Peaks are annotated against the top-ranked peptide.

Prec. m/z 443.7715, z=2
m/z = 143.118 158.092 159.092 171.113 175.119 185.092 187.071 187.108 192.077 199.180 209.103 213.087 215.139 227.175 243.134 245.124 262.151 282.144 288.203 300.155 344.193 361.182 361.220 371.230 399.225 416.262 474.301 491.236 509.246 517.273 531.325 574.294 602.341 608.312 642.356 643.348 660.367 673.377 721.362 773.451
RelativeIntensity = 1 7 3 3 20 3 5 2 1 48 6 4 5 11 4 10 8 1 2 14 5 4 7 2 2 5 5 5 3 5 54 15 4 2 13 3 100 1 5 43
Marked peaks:
660.367: y(6)
531.325: y(5)
199.180: a(2)
773.451: y(7)
175.119: y(1)
300.155: internal LEG
642.356: y(6)-H2O
227.175: b(2)
245.124: y(2)-NH3
262.151: y(2)
361.220: y(3)
158.092: y(1)-NH3
187.071: internal EG
215.139: internal LE-CO
344.193: y(3)-NH3
474.301: y(4)
243.134: internal LE
171.113: internal GL
187.108: internal VS
399.225: internal EGLV
143.118: internal GL-CO
282.144: internal LEG-H2O
Best match: ILEGLVSR
Estimated confidence: 0.99
Formula: C39H71N11O12 | Calculated mass: 885.5284 Da | Mass error: +0.1 ppm | Bond coverage: 7 of 7 | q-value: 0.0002 | Source protein: Tripeptidyl-peptidase 2 (KK1_007482, A0A151U676) | Protein's organism: Cajanus cajan | Order not shown by the fragments: none

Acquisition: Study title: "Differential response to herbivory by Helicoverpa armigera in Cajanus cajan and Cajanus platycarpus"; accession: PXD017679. Species: Cajanus cajan. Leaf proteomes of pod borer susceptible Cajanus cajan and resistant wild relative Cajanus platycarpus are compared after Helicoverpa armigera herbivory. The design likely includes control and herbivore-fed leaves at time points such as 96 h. Sample details: material: leaf. The protein sample was treated with trypsin for digestion. What were the spectra measured on? Q Exactive HF.